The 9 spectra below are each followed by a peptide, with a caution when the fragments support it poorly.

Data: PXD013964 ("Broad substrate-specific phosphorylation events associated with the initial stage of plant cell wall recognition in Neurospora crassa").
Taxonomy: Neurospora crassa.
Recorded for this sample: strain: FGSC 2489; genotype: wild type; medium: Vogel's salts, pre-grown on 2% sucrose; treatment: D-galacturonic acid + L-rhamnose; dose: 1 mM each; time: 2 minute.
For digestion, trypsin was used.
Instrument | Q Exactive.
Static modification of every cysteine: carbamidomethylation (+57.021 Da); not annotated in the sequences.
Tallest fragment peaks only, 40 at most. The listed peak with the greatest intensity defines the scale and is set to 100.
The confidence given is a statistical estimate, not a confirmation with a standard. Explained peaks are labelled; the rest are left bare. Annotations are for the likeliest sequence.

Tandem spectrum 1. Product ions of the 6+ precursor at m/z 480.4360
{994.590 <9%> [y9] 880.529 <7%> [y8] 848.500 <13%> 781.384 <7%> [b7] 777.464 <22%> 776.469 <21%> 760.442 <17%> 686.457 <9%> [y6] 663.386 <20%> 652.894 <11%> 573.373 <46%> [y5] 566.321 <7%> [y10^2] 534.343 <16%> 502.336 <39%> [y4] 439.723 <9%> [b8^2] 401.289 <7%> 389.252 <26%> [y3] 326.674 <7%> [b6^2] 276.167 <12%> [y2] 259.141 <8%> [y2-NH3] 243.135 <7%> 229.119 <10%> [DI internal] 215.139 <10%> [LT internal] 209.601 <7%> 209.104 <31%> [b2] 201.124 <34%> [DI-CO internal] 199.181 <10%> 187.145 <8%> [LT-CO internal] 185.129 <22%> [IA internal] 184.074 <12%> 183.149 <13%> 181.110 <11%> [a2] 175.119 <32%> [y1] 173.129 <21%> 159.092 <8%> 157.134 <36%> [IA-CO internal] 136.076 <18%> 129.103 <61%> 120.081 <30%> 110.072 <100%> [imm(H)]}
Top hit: HATKVDEPIKDILDGIHNGHIALLTR at M+1
Match probability: 0.98
Protein match: Fatty acid synthase subunit beta (cel-2, V5IMJ4)

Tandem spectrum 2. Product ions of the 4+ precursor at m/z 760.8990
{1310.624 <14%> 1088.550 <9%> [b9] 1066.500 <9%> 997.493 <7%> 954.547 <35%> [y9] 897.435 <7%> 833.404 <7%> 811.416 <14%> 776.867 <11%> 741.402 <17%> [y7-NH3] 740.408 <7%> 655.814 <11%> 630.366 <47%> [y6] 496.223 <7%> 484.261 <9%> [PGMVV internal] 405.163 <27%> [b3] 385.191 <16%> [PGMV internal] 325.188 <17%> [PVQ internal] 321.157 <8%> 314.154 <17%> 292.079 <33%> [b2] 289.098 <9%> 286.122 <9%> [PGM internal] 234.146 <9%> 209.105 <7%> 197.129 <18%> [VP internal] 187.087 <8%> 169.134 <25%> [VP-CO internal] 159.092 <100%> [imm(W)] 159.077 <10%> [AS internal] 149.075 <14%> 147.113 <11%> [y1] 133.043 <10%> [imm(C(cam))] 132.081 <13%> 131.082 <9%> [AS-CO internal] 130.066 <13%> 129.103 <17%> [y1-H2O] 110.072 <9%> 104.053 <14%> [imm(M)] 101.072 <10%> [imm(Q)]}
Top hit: MCLVEVEKVPKPVASCAWPVQPGMVVK at M+2
Match probability: 0.60

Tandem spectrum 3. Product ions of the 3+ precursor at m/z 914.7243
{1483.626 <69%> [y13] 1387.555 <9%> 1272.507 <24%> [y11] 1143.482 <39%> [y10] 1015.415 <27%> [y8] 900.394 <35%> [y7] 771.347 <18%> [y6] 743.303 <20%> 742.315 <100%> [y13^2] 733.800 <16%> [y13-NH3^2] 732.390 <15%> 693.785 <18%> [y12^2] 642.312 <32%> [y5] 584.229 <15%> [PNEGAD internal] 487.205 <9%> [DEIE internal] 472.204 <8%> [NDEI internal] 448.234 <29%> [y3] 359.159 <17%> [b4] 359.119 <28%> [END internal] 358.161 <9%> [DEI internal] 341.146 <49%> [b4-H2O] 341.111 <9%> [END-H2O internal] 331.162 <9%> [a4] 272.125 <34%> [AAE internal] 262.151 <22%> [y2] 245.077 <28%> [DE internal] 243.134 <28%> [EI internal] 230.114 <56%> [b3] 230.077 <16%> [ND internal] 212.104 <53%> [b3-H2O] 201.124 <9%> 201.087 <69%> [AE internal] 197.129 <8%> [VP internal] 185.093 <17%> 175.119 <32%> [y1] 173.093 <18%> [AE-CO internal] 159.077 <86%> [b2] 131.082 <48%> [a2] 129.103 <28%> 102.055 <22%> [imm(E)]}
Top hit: SAAEAENDEIEVPNEGADEEGHWSR at M+1
Match probability: 0.95
Protein match: Translation machinery-associated protein 20 (NCU08678, Q7S8V7)

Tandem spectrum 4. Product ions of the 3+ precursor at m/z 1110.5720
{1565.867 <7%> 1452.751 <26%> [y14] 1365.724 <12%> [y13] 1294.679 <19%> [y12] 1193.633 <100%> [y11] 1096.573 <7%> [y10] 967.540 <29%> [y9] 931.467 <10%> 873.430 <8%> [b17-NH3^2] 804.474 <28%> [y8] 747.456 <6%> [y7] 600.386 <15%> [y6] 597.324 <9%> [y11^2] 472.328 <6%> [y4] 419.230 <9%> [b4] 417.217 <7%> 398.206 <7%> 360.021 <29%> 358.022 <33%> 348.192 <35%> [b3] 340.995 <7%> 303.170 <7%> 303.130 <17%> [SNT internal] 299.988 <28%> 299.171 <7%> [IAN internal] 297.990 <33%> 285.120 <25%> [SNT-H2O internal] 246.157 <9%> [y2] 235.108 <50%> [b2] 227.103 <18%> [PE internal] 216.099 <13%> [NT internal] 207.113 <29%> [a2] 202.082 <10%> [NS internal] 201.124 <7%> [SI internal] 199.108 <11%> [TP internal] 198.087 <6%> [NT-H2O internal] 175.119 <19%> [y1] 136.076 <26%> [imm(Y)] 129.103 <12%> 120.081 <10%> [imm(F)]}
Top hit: AYIANSIEKDNAGISNTISATPEYGFGALLAR at M+2
Match probability: 0.75
Not ruled out: AYIANSIEKDNAGISN[Deamidated]TISATPEYGFGALLAR at M+1 - 0.05

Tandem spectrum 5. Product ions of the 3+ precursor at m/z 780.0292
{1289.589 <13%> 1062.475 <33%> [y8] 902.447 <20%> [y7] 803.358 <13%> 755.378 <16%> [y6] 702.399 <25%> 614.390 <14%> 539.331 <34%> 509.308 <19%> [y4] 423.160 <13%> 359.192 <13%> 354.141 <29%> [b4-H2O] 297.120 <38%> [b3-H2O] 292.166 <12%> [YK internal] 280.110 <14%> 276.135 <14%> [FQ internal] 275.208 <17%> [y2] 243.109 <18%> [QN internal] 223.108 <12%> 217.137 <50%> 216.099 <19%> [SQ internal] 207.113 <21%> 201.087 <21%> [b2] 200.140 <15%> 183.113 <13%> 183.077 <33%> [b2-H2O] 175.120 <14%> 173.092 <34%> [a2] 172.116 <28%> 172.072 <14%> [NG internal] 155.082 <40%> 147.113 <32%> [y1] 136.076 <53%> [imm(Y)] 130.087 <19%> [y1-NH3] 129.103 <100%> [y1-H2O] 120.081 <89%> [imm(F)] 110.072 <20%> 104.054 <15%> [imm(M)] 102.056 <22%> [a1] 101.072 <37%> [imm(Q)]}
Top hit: EANGSQVSFQNICFMDAYKK at M+1
Match probability: 0.90
Protein match: Peptidase S59 domain-containing protein (NCU04784, Q7S6Q1)

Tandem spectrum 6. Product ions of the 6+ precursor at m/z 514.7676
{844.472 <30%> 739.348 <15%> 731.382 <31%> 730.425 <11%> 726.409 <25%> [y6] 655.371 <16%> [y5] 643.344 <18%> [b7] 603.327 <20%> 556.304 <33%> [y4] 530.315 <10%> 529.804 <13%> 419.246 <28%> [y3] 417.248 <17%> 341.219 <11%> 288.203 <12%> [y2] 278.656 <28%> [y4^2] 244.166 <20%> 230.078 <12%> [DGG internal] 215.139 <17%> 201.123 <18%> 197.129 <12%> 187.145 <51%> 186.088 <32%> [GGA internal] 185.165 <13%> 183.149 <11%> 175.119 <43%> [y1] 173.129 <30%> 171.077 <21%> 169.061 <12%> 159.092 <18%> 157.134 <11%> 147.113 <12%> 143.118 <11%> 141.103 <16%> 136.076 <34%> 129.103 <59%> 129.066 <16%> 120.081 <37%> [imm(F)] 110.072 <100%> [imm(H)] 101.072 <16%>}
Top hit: IKTDGGALTIGTHNGHFHADEALAVHMLR at M+1
Match probability: 0.65
Not ruled out: IKTDGGALTIGTHN[Deamidated]GHFHADEALAVHMLR - 0.20
Protein match: MYG1 protein (NCU03859, Q7RW75)

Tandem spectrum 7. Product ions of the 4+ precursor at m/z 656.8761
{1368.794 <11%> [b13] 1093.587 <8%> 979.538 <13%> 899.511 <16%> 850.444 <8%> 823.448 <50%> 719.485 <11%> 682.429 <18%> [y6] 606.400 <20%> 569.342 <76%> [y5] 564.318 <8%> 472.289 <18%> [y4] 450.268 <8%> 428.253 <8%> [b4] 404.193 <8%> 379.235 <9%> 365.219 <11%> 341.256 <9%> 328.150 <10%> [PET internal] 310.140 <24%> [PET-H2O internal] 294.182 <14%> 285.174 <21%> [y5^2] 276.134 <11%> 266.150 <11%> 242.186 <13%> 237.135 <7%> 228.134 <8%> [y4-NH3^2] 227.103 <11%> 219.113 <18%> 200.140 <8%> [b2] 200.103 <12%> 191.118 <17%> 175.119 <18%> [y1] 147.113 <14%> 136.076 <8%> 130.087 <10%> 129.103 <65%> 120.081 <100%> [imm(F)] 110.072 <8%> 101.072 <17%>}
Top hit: AKLDPSKAPTFVLPETFVIPPLSR at M+1
Match probability: 0.90
Protein match: Tim44-like domain-containing protein (NCU01983, V5INW8)

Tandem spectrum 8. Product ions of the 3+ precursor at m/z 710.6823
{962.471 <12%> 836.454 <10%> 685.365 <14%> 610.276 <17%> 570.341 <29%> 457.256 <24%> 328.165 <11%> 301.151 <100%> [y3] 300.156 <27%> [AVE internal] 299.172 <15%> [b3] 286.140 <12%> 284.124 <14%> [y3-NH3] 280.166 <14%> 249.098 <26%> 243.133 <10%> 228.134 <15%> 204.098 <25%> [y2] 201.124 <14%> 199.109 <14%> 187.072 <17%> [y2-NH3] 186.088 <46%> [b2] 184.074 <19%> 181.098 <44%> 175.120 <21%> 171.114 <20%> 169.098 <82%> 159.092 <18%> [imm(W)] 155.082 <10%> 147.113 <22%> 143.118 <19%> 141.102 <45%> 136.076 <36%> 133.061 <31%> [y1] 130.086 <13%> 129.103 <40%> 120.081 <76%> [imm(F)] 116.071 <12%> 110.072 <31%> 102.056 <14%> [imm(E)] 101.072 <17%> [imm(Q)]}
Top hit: ANLESWAQANAVEFPTVPAN at M+1
Match probability: 0.70

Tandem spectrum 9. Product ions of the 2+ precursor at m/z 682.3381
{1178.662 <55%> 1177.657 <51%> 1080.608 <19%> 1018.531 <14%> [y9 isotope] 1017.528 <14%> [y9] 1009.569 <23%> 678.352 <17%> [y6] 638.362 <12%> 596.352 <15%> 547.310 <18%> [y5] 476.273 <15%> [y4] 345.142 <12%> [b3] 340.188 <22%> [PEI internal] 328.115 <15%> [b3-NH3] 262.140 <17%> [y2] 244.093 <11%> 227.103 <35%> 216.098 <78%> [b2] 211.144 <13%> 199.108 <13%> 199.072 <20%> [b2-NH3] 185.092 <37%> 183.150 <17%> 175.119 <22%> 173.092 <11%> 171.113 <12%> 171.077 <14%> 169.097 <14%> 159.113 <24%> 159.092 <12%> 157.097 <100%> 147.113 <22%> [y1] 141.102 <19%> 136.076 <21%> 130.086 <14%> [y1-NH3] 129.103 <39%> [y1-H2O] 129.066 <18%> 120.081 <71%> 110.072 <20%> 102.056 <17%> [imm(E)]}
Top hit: TNEPEIMATIDK at M+2
Match probability: 0.99
Protein match: ATP synthase subunit alpha, mitochondrial (atp-1, P37211)